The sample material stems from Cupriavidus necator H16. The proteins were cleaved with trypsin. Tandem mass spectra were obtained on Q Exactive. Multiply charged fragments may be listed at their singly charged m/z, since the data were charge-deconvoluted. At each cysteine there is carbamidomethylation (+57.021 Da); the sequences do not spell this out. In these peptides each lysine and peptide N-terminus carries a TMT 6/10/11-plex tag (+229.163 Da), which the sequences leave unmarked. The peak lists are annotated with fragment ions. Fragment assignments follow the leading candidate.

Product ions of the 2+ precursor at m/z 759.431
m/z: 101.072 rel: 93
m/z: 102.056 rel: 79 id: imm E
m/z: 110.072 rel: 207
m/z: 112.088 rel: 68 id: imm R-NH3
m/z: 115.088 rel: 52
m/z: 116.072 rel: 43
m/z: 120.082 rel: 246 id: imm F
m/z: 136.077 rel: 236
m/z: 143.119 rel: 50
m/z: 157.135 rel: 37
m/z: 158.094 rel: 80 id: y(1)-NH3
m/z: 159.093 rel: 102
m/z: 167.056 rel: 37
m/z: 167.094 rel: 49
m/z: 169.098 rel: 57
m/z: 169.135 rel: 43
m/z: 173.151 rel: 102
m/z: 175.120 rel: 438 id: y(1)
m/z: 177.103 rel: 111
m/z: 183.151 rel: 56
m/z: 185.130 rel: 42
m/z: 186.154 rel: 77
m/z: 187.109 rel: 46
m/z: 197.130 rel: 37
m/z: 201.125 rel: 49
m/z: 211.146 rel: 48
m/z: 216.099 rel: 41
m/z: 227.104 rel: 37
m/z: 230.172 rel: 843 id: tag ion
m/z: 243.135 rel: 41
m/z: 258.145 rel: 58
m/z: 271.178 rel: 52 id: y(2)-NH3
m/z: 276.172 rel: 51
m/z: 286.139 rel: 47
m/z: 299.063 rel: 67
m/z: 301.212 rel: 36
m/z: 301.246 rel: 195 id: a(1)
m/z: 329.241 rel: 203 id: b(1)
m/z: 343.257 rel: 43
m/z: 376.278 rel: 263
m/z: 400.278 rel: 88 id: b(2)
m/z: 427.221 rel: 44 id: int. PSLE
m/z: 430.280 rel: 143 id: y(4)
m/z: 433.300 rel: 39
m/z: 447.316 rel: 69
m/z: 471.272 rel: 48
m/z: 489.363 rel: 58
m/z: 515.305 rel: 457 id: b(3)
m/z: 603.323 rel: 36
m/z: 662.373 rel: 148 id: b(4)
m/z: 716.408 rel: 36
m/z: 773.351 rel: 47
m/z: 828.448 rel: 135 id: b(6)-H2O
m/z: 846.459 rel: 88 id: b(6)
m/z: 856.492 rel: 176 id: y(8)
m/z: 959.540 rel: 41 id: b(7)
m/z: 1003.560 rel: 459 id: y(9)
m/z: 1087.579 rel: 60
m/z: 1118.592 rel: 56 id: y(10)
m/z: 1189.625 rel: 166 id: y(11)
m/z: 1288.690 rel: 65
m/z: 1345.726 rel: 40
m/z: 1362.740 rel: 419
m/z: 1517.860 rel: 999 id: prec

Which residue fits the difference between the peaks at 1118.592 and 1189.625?
Spacing 71.033 -> alanine (A), residue mass 71.037.

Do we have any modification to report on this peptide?
No, none to report.

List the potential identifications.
{"VADFPSLEAALR": "99%"}

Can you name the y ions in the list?
y1, y4, y8, y9, y10 and y11.

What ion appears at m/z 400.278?
The annotation at m/z 400.278 is b(2), which stands for the first 2 residues (VA), charge 1+.

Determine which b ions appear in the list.
b1, b2, b3, b4, b6 and b7.

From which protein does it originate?
Glucokinase (glk, Q0JY28), residues 42 to 53.